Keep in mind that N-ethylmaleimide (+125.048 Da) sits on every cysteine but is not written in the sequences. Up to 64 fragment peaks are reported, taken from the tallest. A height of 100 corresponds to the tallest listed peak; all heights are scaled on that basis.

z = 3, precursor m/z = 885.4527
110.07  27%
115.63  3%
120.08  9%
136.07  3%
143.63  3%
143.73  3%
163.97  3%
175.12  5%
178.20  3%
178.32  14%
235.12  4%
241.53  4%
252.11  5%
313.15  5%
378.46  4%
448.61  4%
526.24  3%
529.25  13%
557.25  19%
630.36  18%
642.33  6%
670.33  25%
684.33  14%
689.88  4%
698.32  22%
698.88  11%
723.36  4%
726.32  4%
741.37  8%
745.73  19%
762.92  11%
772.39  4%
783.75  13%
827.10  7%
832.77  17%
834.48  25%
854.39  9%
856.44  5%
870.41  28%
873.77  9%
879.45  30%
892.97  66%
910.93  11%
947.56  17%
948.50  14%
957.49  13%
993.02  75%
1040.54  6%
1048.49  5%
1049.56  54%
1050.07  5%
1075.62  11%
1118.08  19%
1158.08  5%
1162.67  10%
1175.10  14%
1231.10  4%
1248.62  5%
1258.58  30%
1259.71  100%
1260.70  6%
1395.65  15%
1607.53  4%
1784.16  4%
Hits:
#1 SAFNHLAEPYGAHPSQIGAFLSALR (prob. 99%)
Mods: none
Chemical formula: C121H180N34O34
Precursor error: -1.4 ppm
Intensity explained: 83%
Bonds covered: 17 of 24
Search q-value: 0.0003
Observed mass: 2653.336 Da
Residues whose order the peaks leave open: P9-Y10, G11-A12, G18-F20, L21-L24
What each peak is: y1 +R at 175.12; y8 at 834.48; y9 +I at 947.56; y10 +Q at 1075.62; y11 +S at 1162.67; y12 +P at 1259.71; y12 2+ at 630.36; y13 2+ +H at 698.88; y15 2+ +GA at 762.92; y17 2+ +PY at 892.97; y18 2+ +E at 957.49; y19 2+ +A at 993.02; y20 2+ +L at 1049.56; y21 2+ +H at 1118.08; y22 2+ +N at 1175.10; y23 3+ +F at 832.77; y24 3+ +A at 856.44; b5 at 557.25; b6 +L at 670.33; b7 +A at 741.37; b8 +E at 870.41; b12 at 1258.58; b13 +H at 1395.65; b13 2+ at 698.32; b16 2+ +PSQ at 854.39; b17 2+ +I at 910.93; b20 2+ +GAF at 1048.49; y13-H2O 2+ at 689.88; y20-H2O 2+ at 1040.54; b7-H2O at 723.36; a5 at 529.25; a6 at 642.33; precursor-H2O 3+ at 879.45; internal HP at 235.12; internal NH at 252.11; internal PSQ at 313.15; internal PYGAH at 526.24; imm. H at 110.07; imm. F at 120.08; imm. Y at 136.07

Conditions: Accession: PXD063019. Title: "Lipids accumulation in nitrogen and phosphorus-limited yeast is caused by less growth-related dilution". The study covers Yarrowia lipolytica and Rhodotorula toruloides. Digestion enzyme: trypsin. Fragmentation: HCD.